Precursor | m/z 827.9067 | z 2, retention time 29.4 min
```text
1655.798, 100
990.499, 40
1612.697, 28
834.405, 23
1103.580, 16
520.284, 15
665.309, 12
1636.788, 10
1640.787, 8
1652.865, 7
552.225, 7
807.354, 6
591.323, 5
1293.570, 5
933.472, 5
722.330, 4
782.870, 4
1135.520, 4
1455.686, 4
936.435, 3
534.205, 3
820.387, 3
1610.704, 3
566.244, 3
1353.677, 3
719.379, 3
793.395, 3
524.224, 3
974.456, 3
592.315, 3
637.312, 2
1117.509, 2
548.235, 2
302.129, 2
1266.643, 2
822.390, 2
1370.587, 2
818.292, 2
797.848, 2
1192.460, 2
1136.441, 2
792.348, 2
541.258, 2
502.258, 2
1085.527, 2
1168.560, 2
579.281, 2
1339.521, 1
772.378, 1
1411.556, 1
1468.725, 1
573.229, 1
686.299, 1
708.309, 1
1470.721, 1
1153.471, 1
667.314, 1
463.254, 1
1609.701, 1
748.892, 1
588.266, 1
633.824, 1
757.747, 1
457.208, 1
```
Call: VSDSYLGVDQAPTFR - almost certain
PTMs: none | Elemental formula: C73H111N19O25 | Mass error: -0.6 ppm | Backbone bonds with an ion: 9 of 14 | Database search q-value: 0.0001 | Protein match: Sec63-domain-containing protein (PDIGIT_LOCUS2232, A0A9W4U6D7) | Organism: Periconia digitata | Peptide ends: one end was not made by the enzyme | Order taken from the database: V1-D3, P12-R15
Peak labels: 302.13: b3; 520.28: y4; 552.23: b5; 591.32: y5; 633.82: y11 2+; 637.31: a6; 665.31: b6; 719.38: y6; 722.33: b7; 834.41: y7; 933.47: y8; 936.44: b9; 990.50: y9; 1103.58: y10; 1117.51: b11-H2O; 1135.52: b11; 1266.64: y11; 1353.68: y12

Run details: This sample is of Periconia digitata origin. The sample: strain: Y3 (CNCM I-4278); material: mycelium. Enzyme: trypsin. Spectra from timsTOF Pro.